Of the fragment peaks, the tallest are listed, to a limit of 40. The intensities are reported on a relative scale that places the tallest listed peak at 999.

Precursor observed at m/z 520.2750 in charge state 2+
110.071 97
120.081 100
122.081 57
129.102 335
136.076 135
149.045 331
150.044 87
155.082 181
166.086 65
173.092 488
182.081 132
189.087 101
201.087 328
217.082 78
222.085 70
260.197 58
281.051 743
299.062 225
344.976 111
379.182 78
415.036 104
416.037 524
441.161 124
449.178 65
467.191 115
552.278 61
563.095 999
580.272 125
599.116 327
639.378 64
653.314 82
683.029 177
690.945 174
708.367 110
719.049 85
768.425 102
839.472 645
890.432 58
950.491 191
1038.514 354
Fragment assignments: y2 +KL = 260.197 | y5 +EHL = 639.378 | y6 +E = 768.425 | b2 +AE = 201.087 | y8-H2O = 950.491 | b8-H2O = 890.432 | a2 = 173.092 | internal AEEH = 467.191 | Imm-H = 110.071
Likeliest peptide: AEAEEHLKL
Estimated confidence: 99%
Modified residues: none | Theoretical neutral mass: 1038.5346 Da | Explained intensity: 18% | Cleavages seen: 4 of 8 | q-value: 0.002 | Organism: Homo sapiens | Residues whose order the peaks leave open: A1-E2, E5-L7, K8-L9

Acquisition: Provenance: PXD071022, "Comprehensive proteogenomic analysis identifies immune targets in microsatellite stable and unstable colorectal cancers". This one is from Homo sapiens. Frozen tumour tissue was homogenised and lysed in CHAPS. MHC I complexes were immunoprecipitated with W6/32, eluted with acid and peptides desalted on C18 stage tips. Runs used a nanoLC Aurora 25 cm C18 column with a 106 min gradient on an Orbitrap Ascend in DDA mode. Experimental condition: material: primary tumor tissue (sigmoid colon); clinical group: colon adenocarcinoma; extract: HLA class I peptides (W6/32 immunoprecipitation). Digestion enzyme: none used. The instrument was Orbitrap Ascend.